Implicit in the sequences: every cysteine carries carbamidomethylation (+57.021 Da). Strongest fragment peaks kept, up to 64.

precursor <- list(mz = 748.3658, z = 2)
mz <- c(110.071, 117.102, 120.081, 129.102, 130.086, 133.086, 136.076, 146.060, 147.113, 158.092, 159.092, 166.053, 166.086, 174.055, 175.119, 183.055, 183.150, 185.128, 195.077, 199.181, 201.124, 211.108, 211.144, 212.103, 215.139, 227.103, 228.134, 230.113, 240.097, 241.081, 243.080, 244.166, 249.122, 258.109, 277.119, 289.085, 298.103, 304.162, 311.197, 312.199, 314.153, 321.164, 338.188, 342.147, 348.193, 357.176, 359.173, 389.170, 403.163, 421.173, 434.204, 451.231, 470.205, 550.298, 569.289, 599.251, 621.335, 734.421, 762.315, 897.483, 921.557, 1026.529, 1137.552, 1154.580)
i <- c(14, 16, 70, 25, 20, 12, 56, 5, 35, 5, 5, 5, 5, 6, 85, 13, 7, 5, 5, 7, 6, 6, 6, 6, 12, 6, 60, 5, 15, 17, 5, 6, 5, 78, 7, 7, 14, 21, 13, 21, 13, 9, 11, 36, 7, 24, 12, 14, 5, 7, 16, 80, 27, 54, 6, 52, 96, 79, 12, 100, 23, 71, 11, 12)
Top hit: [Gln->pyro-Glu]-QMVQEYLAVFER
Match probability: 0.99
PTMs: cyclisation to pyroglutamate on the N-terminus | Precursor error: -0.4 ppm | Share of listed intensity explained: 76% | Backbone bonds with an ion: 10 of 11 | Measured neutral mass: 1494.717 Da | Residues whose order the peaks leave open: Q1-M2
Fragment ions:
mz,ion
897.483,y7
621.335,y5
175.119,y1
451.231,y3
734.421,y6
258.109,internal QE
1026.529,y8
120.081,immonium F
228.134,internal VQ
136.076,immonium Y
550.298,y4
599.251,b5
342.147,b3
470.205,b4
357.176,internal VQE
304.162,y2
434.204,y3-NH3
240.097,internal QE-H2O
314.153,a3
762.315,b6
359.173,internal MVQ
1154.580,y9
1137.552,y9-NH3
277.119,internal FE
348.193,internal YLA
421.173,internal QEY
569.289,y9-NH3++
249.122,internal FE-CO
185.128,internal LA
243.080,b2
158.092,y1-NH3
230.113,internal QE-CO
403.163,internal QEY-H2O

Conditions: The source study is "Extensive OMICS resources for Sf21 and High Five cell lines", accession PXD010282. The study covers Spodoptera frugiperda and Trichoplusia ni. The sample: strain: Sf21; material: cells; extract: tryptic peptides, high pH reversed-phase prefractionated; method: MaxQuant Andromeda peak list, HCD FTMS. Digestion enzyme: trypsin. Multiply charged fragments may be listed at their singly charged m/z, since the data were charge-deconvoluted.